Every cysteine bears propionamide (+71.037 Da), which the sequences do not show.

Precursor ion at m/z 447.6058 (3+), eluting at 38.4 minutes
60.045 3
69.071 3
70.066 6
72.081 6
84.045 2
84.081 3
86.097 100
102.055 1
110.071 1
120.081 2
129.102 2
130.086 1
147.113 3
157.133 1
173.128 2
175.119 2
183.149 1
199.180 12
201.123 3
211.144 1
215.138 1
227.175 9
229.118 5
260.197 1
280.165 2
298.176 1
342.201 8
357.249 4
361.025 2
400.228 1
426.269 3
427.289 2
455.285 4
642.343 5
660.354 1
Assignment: IILDLISESPIK [99%]
Modifications: none; Calculated monoisotopic mass: 1339.7963 Da; Share of listed intensity explained: 90%; Backbone bonds with an ion: 6 of 11; Taxon: Homo sapiens; Observed mass: 1339.796 Da; Order not shown by the fragments: L3-D4, S7-S9
Ions assigned:
imm S: 60.045
imm P: 70.066
imm E-H2O: 84.045
imm K-NH3: 84.081
imm L/I: 86.097
imm E: 102.055
y1-H2O: 129.102
y1-NH3: 130.086
y1: 147.113
int(IS-CO): 173.128
int(PI-CO): 183.149
a2: 199.180
int(IS): 201.123
int(PI): 211.144
b2: 227.175
int(LD): 229.118
y2: 260.197
int(SPI-H2O): 280.165
int(SPI): 298.176
int(ILD): 342.201
y3: 357.249
y4-H2O: 426.269
a4: 427.289
b4: 455.285
y6-H2O: 642.343
y6: 660.354

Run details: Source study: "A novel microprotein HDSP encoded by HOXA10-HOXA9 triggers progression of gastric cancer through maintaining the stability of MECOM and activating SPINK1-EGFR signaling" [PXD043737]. The sample under study is from Homo sapiens. Protease for the digest: trypsin. Run on Q Exactive HF, fragmented with HCD.